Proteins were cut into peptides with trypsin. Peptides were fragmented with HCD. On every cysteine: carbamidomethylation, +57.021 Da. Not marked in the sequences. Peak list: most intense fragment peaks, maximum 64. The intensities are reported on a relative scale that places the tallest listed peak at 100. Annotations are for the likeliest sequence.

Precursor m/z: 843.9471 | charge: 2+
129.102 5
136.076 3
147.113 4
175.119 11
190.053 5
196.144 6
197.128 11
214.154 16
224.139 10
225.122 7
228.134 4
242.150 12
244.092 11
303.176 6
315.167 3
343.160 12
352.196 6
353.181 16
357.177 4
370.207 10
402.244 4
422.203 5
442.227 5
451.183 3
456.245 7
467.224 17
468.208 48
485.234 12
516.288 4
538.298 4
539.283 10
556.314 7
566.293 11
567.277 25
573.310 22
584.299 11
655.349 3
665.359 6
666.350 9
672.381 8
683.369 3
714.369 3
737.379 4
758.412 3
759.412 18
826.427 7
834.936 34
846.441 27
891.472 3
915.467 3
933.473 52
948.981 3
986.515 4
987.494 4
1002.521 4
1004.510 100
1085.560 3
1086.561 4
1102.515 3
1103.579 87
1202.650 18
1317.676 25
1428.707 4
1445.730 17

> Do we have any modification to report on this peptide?
No modifications to list.

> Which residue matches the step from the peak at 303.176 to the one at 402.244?
The spacing comes out at 99.068. That corresponds to valine (V), residue mass 99.068.

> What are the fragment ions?
175.119 y1 +R | 303.176 y2 +Q | 402.244 y3 +V | 516.288 y4 +N | 573.310 y5 +G | 672.381 y6 +V | 759.412 y7 +S | 846.441 y8 +S | 933.473 y9 +S | 1004.510 y10 +A | 1103.579 y11 +V | 1202.650 y12 +V | 1317.676 y13 +D | 1445.730 y14 +Q | 242.150 b2 +QL | 370.207 b3 +Q | 485.234 b4 +D | 584.299 b5 +V | 683.369 b6 +V | 655.349 y6-17 | 915.467 y9-18 | 1085.560 y11-18 | 1086.561 y11-17 | 1428.707 y14-17 | 714.369 y14-18^2+ | 224.139 b2-18 | 225.122 b2-17 | 352.196 b3-18 | 353.181 b3-17 | 467.224 b4-18 | 468.208 b4-17 | 566.293 b5-18 | 567.277 b5-17 | 665.359 b6-18 | 666.350 b6-17 | 737.379 b7-17 | 214.154 a2 | 834.936 precursor-18^2+ | 228.134 VQ internal | 244.092 QD internal | 343.160 QDV internal | 357.177 LQD internal | 442.227 QDVV internal | 456.245 LQDV internal

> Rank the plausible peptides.
* QLQDVVASSSVGNVQR	90%

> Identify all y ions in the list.
y1, y2, y3, y4, y5, y6, y7, y8, y9, y10, y11, y12, y13 and y14.

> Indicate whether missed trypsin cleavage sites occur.
Count: 0.

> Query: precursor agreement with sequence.
Expected m/z 843.9421; deviation +5.9 ppm.